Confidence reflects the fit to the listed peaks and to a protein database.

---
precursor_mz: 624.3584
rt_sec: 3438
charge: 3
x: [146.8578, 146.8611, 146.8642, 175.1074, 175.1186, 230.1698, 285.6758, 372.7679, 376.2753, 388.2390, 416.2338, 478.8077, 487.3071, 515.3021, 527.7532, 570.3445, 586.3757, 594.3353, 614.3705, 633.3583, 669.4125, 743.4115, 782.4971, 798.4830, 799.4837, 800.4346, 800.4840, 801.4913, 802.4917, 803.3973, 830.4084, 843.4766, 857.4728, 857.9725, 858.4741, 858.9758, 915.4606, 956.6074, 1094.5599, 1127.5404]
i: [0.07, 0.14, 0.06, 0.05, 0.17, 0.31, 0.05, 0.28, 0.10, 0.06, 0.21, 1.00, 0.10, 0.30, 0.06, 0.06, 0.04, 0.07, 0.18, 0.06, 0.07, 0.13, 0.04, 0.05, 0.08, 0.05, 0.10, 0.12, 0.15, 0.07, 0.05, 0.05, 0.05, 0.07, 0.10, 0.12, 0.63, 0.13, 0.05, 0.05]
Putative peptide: (+229.16)-GEVVEGDPDK(+229.16)VLR (confidence 0.99)
Chemical formula: C76[13C]8H141N19[15N]2O26; Bond coverage: 8 of 12; Order not fixed by the main ion series: G1-E2, P8-D9, K10-L12
Peaks accounted for: 175.1186 is y1, 372.7679 is y4++, 956.6074 is y6, 478.8077 is y6++, 416.2338 is b2, 515.3021 is b3, 614.3705 is b4, 743.4115 is b5, 800.4346 is b6, 915.4606 is b7, 1127.5404 is b9, 388.2390 is a2, 487.3071 is a3, 586.3757 is a4, 570.3445 is int. PDK(+229.16), 669.4125 is int. PDK(+229.16)V, 782.4971 is int. PDK(+229.16)VL, 230.1698 is cleaved tag

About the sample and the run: Species listed for the study: Homo sapiens and Bos taurus. Conditions of this sample: strain: MM.1S; material: cells. The proteins had been digested by trypsin. The instrument was Orbitrap Fusion Lumos, and the fragmentation method was HCD.